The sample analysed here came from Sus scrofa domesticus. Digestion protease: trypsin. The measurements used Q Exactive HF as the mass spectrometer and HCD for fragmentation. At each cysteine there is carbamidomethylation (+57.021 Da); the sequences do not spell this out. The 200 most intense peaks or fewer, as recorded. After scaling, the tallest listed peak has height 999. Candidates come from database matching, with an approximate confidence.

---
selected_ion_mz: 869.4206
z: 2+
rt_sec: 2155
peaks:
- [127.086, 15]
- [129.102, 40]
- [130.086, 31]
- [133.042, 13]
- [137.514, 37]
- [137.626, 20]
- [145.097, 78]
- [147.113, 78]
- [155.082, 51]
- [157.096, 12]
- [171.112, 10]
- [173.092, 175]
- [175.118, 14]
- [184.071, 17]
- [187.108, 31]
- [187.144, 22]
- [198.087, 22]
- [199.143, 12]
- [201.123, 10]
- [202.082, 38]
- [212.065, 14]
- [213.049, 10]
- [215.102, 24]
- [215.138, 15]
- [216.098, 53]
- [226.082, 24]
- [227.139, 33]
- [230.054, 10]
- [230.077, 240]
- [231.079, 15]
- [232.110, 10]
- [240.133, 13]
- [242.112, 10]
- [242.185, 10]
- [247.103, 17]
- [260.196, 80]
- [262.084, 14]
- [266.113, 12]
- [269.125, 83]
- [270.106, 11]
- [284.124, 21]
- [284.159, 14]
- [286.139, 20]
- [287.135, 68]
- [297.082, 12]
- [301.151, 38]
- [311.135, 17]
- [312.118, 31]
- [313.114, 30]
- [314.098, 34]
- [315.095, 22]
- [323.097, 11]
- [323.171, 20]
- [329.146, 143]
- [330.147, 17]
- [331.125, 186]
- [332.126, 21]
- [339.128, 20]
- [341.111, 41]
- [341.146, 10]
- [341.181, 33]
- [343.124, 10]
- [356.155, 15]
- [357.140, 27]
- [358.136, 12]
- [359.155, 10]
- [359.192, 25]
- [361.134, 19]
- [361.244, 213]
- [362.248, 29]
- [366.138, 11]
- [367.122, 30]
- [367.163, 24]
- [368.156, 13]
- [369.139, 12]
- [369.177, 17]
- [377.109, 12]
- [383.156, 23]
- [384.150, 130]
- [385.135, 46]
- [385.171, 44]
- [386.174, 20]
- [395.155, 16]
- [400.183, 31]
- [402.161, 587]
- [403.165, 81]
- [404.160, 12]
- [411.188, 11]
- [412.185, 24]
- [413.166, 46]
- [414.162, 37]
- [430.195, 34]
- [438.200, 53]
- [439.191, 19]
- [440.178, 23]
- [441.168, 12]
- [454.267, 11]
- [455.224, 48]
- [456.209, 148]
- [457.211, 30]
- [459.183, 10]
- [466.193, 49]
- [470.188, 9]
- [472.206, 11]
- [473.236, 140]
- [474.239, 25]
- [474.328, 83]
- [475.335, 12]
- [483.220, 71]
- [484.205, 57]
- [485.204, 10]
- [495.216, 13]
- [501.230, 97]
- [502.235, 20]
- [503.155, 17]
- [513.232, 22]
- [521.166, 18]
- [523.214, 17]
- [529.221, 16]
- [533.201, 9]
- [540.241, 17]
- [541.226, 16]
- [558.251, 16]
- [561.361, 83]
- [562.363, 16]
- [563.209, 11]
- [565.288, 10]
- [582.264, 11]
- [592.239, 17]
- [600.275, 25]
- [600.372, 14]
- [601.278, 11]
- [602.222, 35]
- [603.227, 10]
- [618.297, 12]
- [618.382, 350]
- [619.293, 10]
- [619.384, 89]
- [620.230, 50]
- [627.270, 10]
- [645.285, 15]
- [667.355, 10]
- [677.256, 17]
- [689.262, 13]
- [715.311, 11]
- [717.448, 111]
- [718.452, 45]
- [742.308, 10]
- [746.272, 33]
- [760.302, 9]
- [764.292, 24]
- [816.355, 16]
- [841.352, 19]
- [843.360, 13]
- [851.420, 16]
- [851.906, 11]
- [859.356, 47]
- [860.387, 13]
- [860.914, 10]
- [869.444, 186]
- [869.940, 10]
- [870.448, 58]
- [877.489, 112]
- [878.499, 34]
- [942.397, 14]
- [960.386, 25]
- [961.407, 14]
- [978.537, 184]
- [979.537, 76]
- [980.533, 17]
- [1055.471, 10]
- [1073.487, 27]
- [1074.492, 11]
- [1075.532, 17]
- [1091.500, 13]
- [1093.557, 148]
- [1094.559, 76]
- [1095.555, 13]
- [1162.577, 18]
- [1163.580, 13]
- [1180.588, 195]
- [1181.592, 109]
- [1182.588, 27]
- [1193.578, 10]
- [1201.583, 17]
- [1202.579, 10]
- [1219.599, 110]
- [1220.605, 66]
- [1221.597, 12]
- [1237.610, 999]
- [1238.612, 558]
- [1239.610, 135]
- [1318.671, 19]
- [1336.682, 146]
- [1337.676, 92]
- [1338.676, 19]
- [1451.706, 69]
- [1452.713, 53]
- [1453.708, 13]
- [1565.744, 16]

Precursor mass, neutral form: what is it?
Subtract 1.00728 from the m/z and multiply the result by 2: 1736.827 Da.

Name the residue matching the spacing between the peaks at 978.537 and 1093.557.
With a residue mass of 115.027, aspartate (D) matches the gap of 115.020.

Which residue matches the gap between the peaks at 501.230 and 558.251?
The peaks are 57.021 apart, matching glycine (G) with residue mass 57.021.

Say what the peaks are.
129.102 y1-H2O; 130.086 y1-NH3; 133.042 imm(C(cam)); 145.097 a2; 147.113 y1; 155.082 b2-H2O; 157.096 int(VG); 173.092 b2; 187.108 int(DV-CO); 187.144 int(IT-CO); 198.087 int(TN-H2O); 201.123 int(SI); 202.082 int(ND-CO); 215.102 int(DV); 215.138 int(IT); 216.098 int(TN); 230.077 int(ND); 231.079 int(ND) 13C; 242.185 y2-H2O; 260.196 y2; 262.084 int(TC); 269.125 b3-H2O; 270.106 b3-NH3; 287.135 b3; 313.114 int(TND-H2O); 329.146 int(NDV); 330.147 int(NDV) 13C; 331.125 int(TND); 332.126 int(TND) 13C; 359.155 int(DVGS); 359.192 int(GSIT); 361.134 int(GSDT); 361.244 y3; 362.248 y3 13C; 384.150 b4-H2O; 385.135 b4-NH3; 402.161 b4; 403.165 b4 13C; 404.160 int(CVGS); 430.195 int(TNDV); 473.236 a5; 474.239 a5 13C; 474.328 y4; 475.335 y4 13C; 483.220 b5-H2O; 484.205 b5-NH3; 485.204 b5-NH3 13C; 501.230 b5; 502.235 b5 13C; 540.241 b6-H2O; 541.226 b6-NH3; 558.251 b6; 561.361 y5; 562.363 y5 13C; 600.372 y6-H2O; 618.382 y6; 619.384 y6 13C; 627.270 b7-H2O; 645.285 b7; 717.448 y7; 718.452 y7 13C; 860.914 precursor-NH3²⁺; 877.489 y8; 878.499 y8 13C; 978.537 y9; 979.537 y9 13C; 980.533 y9 13C2; 1093.557 y10; 1094.559 y10 13C; 1095.555 y10 13C2; 1162.577 y11-H2O; 1163.580 y11-H2O 13C; 1180.588 y11; 1181.592 y11 13C; 1182.588 y11 13C2; 1219.599 y12-H2O; 1220.605 y12-H2O 13C; 1237.610 y12; 1238.612 y12 13C; 1239.610 y12 13C2; 1318.671 y13-H2O; 1336.682 y13; 1337.676 y13 13C; 1338.676 y13 13C2; 1451.706 y14; 1452.713 y14 13C; 1453.708 y14 13C2; 1565.744 y15

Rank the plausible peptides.
ATNDVGSDTCVGSITLK, probability 99%

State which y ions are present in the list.
y1, y2, y3, y4, y5, y6, y7, y8, y9, y10, y11, y12, y13, y14 and y15.

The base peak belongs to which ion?
m/z 1237.610 is due to y12, that is, the last 12 residues (GSDTCVGSITLK), charge 1+.

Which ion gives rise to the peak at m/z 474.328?
The ion observed at m/z 474.328 is y4. It represents the last 4 residues (ITLK), charge 1+.

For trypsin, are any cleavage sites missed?
None.